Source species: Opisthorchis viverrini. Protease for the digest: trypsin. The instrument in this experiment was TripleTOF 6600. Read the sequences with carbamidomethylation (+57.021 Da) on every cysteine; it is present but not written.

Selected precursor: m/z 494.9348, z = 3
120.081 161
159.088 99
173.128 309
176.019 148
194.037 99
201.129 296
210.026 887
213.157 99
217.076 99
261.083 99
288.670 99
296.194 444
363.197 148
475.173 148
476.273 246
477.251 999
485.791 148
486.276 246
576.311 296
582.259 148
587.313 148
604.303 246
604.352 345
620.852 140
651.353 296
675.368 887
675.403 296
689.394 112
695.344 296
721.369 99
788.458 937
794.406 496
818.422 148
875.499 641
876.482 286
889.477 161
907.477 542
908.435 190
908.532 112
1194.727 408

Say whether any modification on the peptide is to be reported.
No modifications to list.

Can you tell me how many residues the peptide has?
Residue count: 14.

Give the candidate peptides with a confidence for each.
SEIHDIVLVGGSTR (prob. 99%)

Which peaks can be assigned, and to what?
y3 +STR (363.197); y5 +GG (477.251); y6 +V (576.311); y6^2 (288.670); y7 +L (689.394); y8 +V (788.458); b2 +SE (217.076); b5 +IHD (582.259); b6 +I (695.344); b7 +V (794.406); b8 +L (907.477); b12^2 (604.303); b8-18 (889.477)